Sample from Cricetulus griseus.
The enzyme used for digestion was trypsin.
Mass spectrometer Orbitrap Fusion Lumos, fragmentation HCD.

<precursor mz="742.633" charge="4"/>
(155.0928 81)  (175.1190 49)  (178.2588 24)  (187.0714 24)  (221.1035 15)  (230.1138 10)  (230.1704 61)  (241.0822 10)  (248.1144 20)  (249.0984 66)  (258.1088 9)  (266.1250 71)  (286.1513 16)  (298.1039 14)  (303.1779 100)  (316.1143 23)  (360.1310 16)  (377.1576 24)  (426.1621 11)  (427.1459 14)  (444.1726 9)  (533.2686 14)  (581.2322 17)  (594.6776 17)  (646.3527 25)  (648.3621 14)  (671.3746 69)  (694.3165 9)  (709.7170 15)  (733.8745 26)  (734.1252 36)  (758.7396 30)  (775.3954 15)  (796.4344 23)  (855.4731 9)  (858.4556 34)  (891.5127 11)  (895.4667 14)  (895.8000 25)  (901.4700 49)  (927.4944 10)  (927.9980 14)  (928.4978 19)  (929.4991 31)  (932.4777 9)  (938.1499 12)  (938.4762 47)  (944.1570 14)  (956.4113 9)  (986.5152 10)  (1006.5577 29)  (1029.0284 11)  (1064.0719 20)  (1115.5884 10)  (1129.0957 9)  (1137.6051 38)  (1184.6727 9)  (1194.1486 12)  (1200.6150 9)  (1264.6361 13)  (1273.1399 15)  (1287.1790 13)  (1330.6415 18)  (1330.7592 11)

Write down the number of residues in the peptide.
Peptide length = 20 residues.

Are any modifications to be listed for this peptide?
Modified: yes (a TMT 6/10/11-plex tag on K11 and a TMT 6/10/11-plex tag on K13).

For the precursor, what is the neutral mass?
Take the m/z, subtract 1.00728, multiply what remains by 4, and you get 2966.503 Da.

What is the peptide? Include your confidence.
HQEGEIFDTEK(tmt)EK(tmt)YEITEQR
Reliability: secure

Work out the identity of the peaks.
175.1190 y1; 303.1779 y2; 533.2686 y4; 646.3527 y5; 775.3954 y6; 648.3621 y8^2+; 891.5127 y10^2+; 594.6776 y10^3+; 1006.5577 y12^2+; 671.3746 y12^3+; 1064.0719 y13^2+; 709.7170 y13^3+; 1137.6051 y14^2+; 758.7396 y14^3+; 1194.1486 y15^2+; 796.4344 y15^3+; 1287.1790 y17^2+; 858.4556 y17^3+; 901.4700 y18^3+; 944.1570 y19^3+; 266.1250 b2; 581.2322 b5; 694.3165 b6; 956.4113 b8; 286.1513 y2-NH3; 1129.0957 y14-NH3^2+; 248.1144 b2-H2O; 249.0984 b2-NH3; 377.1576 b3-H2O; 187.0714 int(EG); 230.1138 int(QE-CO); 258.1088 int(QE); 298.1039 int(EGE-H2O); 316.1143 int(EGE); 444.1726 int(QEGE); 230.1704 tag ion

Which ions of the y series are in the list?
y1, y2, y4, y5, y6, y8, y10, y12, y13, y14, y15, y17, y18 and y19.

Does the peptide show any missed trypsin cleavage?
Cleavage did not occur after K11 and K13; the total is 2.

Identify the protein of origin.
60S ribosomal protein L6 (I79_004246, G3H278), residues 167 to 186; number of other genes with the same peptide: 4.